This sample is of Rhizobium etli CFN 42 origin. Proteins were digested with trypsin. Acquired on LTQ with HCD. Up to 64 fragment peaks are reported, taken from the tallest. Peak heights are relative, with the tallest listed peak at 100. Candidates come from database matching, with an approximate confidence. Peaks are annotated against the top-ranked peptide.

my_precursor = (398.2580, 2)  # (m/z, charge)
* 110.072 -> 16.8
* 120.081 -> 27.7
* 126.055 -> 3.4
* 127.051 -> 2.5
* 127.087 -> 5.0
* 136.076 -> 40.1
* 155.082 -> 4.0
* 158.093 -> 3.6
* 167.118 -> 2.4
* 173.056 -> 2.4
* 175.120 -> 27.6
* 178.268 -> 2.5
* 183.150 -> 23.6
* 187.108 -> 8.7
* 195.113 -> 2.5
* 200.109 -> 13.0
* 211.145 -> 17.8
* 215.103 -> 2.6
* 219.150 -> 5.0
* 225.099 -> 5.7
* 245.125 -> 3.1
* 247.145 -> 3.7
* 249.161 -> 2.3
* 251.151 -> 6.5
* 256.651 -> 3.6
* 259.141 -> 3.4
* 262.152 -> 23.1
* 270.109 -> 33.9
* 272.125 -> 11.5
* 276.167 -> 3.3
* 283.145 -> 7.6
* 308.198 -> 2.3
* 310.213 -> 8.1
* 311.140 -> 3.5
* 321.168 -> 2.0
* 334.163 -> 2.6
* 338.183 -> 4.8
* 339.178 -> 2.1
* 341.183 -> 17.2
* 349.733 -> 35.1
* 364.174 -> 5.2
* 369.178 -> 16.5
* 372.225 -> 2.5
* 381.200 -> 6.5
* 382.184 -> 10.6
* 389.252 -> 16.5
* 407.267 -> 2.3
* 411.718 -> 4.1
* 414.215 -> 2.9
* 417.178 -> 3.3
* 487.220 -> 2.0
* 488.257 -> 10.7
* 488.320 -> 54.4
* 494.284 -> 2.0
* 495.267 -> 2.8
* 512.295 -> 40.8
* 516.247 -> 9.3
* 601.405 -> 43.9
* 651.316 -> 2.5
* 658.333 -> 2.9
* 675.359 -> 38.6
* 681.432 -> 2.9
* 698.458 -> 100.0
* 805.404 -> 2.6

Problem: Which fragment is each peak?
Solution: 158.09 y1-NH3 | 167.12 a2 | 175.12 y1 | 195.11 b2 | 259.14 y2-NH3 | 276.17 y2 | 308.20 b3 | 310.21 int. PLV | 349.73 y6++ | 372.23 y3-NH3 | 389.25 y3 | 407.27 b4 | 488.32 y4 | 601.41 y5 | 681.43 y6-NH3 | 698.46 y6

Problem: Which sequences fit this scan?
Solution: PPLVITR
Conf.: 0.99

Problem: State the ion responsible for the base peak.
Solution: m/z 698.458, ion y6, the last 6 residues (PLVITR), charge 1+.